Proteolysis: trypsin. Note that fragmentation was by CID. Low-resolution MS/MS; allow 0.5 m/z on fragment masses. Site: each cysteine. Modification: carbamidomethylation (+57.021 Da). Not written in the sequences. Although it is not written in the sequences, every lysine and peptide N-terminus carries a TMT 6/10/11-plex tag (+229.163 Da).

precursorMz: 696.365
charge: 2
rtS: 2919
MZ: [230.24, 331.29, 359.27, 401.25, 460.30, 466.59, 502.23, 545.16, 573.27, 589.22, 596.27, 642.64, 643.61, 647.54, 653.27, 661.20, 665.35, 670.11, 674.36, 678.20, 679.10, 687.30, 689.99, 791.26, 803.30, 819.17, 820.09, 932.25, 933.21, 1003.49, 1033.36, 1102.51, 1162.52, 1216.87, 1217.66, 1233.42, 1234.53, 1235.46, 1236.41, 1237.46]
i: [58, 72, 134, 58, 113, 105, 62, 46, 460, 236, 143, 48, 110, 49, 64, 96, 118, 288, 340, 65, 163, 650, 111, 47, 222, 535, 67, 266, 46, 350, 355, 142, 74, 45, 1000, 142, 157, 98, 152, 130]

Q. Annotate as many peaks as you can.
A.
ion	m/z
y5	573.27
y7	803.30
y8++	466.59
y9	1033.36
b1	359.27
b3	589.22
b4	689.99
b5	819.17
b7	1003.49
b8	1102.51
b9	1217.66
a1	331.29
a5	791.26
y4 or b2	460.30
y8 or b6	932.25
prec-H2O++	687.30
b5 isotope	820.09

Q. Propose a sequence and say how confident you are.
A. ETETELAVDR (almost certain, 99%)